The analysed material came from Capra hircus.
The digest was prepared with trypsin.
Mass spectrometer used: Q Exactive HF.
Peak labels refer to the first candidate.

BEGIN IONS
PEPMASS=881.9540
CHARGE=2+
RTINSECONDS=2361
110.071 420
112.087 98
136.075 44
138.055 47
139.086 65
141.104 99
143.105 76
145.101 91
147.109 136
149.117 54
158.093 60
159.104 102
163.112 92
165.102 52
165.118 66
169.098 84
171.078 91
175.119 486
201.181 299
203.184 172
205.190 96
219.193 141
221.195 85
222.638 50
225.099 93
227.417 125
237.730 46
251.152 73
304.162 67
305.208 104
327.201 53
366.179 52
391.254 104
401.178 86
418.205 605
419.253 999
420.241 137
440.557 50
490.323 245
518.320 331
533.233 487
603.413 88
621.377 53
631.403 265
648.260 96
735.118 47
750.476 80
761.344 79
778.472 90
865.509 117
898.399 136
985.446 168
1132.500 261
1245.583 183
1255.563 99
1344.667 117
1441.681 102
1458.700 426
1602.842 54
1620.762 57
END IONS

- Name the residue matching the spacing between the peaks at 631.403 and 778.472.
  The peaks are 147.069 apart, matching phenylalanine (F) with residue mass 147.068.

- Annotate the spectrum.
  110.071 → imm H
112.087 → imm R-NH3
158.093 → y1-NH3
175.119 → y1
225.099 → internal SH
251.152 → internal HL
304.162 → y2
366.179 → internal HLD
401.178 → y3-NH3
418.205 → y3
419.253 → b1
490.323 → a2
518.320 → b2
533.233 → y4
603.413 → a3
631.403 → b3
648.260 → y5
761.344 → y6
778.472 → b4
865.509 → b5
898.399 → y7
985.446 → y8
1132.500 → y9
1245.583 → y10
1344.667 → y11

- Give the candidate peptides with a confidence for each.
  {"(itraq8)-NVLFSHLDDNER": "confident, 99%"}

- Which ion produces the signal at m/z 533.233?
  m/z 533.233 is identified as y4, representing the last 4 residues (DNER), charge 1+.

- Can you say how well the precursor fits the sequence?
  The error is -1.0 ppm relative to the theoretical m/z of 881.9549.